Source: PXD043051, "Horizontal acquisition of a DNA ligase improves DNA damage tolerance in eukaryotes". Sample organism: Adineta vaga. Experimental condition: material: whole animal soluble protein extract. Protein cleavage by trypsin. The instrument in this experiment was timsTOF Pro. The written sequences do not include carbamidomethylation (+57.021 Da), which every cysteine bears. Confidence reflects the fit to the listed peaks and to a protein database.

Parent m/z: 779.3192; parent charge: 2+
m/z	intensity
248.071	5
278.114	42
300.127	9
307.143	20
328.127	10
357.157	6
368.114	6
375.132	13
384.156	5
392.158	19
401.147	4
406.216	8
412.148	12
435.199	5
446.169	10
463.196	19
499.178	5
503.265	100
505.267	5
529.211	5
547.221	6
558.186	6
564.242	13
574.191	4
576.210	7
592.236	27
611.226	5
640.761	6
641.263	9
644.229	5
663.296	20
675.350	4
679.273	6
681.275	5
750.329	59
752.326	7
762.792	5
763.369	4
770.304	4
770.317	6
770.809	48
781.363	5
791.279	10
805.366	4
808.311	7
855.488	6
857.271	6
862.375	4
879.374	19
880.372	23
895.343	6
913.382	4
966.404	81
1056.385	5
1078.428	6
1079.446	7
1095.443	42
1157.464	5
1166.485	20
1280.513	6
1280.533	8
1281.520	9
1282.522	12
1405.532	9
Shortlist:
* YNNAESESCPVCK [almost certain]
PTMs: only the fixed ones; Elemental formula: C62H96N18O25S2; Monoisotopic mass: 1556.6235 Da; Precursor mass error: +0.2 ppm; Matched intensity: 73%; Bond coverage: 10 of 12; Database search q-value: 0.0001; Measured neutral mass: 1556.624 Da
Peak annotations: 248.071 is int SC, 278.114 is b2, 307.143 is y2, 357.157 is int CPV, 375.132 is b3-17, 392.158 is b3, 406.216 is y3, 435.199 is a4, 446.169 is b4-17, 463.196 is b4, 503.265 is y4, 564.242 is a5, 592.236 is b5, 640.761 is y11^2, 641.263 is y11^2+i, 663.296 is y5, 679.273 is b6, 750.329 is y6, 770.317 is precursor-18^2, 770.809 is precursor-17^2, 791.279 is b7-17, 808.311 is b7, 879.374 is y7, 895.343 is b8, 966.404 is y8, 1078.428 is y9-17, 1095.443 is y9, 1166.485 is y10, 1280.533 is y11